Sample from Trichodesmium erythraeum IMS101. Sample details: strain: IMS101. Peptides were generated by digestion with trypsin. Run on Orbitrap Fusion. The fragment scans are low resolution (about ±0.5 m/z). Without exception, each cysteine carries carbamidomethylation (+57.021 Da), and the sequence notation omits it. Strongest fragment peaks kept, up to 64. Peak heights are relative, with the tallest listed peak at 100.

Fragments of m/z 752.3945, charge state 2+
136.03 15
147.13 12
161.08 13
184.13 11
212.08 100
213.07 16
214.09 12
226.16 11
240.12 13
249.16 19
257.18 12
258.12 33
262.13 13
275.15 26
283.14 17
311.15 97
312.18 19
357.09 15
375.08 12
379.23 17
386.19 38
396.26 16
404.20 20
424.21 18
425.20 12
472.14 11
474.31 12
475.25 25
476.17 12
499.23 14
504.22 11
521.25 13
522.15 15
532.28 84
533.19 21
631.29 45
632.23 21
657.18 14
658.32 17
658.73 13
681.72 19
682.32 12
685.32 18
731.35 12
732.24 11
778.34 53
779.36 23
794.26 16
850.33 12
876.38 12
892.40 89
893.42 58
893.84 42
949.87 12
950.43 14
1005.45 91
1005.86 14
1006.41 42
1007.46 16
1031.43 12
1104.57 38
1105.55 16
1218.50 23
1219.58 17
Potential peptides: {"STPNVINFVGAEQK": "99%"}
Modifications: none
Theoretical neutral mass: 1502.7729 Da
Precursor mass error: +1.0 ppm
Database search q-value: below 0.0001
Source protein: Transcription termination/antitermination protein NusG (nusG, Q119S5)
Location: 119-132
Protein's organism: Trichodesmium erythraeum
Neutral mass: 1502.774 Da
Labelled peaks:
m/z 147.13: y1
m/z 275.15: y2
m/z 404.20: y3
m/z 475.25: y4
m/z 532.28: y5
m/z 631.29: y6
m/z 778.34: y7
m/z 892.40: y8
m/z 1005.45: y9
m/z 1104.57: y10
m/z 1218.50: y11
m/z 658.32: y12++
m/z 499.23: b5
m/z 257.18: y2-H2O
m/z 386.19: y3-H2O
m/z 161.08: a2
m/z 258.12: a3
m/z 533.19: y5 isotope
m/z 632.23: y6 isotope
m/z 779.36: y7 isotope
m/z 893.42: y8 isotope
m/z 1105.55: y10 isotope
m/z 1219.58: y11 isotope